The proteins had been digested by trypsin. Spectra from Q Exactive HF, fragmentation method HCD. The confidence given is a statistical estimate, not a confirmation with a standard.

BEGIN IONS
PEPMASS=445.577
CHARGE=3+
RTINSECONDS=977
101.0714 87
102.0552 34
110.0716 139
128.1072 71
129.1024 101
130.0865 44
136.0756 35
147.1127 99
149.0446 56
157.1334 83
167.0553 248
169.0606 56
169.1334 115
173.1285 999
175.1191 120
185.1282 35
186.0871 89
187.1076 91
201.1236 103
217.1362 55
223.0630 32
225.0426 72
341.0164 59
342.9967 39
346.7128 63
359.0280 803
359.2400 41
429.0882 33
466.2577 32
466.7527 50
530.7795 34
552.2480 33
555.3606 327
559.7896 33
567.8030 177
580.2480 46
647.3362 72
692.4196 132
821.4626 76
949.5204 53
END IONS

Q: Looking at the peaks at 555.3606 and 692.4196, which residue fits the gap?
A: With a residue mass of 137.0589, histidine (H) matches the gap of 137.0590.

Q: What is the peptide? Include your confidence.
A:
1. SIGQQEHPVAIR	0.99

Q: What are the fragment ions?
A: y1 (175.1191), y3 (359.2400), y5 (555.3606), y6 (692.4196), y6^2 (346.7128), y7 (821.4626), y8 (949.5204), y10^2 (567.8030), b2 (201.1236), y8-H2O^2 (466.2577), y8-NH3^2 (466.7527), y9-NH3^2 (530.7795), a2 (173.1285), int. AI-CO (157.1334), int. AI (185.1282), int. GQ (186.0871), Imm-Q (101.0714), Imm-E (102.0552), Imm-H (110.0716)

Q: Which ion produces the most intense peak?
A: m/z: 173.1285 | Ion: a2 | Description: the first 2 residues (SI), charge 1+, minus CO

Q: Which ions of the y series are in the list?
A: y1, y3, y5, y6, y7, y8 and y10.

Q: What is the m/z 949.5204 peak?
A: Ion y8 is the peak at m/z 949.5204: the last 8 residues (QEHPVAIR), charge 1+.